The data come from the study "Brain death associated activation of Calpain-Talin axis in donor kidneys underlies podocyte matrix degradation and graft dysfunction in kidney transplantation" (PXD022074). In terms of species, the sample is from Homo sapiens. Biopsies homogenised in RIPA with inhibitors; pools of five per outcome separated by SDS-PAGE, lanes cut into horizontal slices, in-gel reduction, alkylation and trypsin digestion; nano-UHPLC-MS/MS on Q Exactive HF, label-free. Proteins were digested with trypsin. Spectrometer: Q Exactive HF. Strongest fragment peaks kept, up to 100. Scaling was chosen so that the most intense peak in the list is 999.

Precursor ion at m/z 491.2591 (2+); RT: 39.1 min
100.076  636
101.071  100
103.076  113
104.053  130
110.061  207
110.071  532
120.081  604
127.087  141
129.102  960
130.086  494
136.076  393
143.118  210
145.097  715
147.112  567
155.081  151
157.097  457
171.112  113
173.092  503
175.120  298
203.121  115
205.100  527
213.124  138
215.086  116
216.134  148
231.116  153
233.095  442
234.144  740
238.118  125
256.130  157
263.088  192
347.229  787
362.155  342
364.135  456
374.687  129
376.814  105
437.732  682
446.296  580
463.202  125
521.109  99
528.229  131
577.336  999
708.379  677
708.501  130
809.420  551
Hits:
1. ATTMMVLSK (confident)
Modified residues: none; Calculated mass: 980.5035 Da; Error: +0.2 ppm; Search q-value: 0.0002; Taxon: Homo sapiens; Neutral mass: 980.504 Da; Order not fixed by the main ion series: A1-T2
What each peak is: 147.112 y1+; 234.144 y2+; 347.229 y3+; 446.296 y4+; 577.336 y5+; 708.379 y6+; 809.420 y7+; 173.092 b2+; 129.102 y1-H2O+; 130.086 y1-NH3+; 216.134 y2-H2O+; 155.081 b2-H2O+; 256.130 b3-H2O+; 145.097 a2+; 203.121 internal-MV-CO; 205.100 internal-TM-CO; 215.086 internal-TM-H2O; 231.116 internal-MV; 233.095 internal-TM; 263.088 internal-MM; 362.155 internal-MMV; 364.135 internal-TMM; 463.202 internal-TMMV; 104.053 imm(M)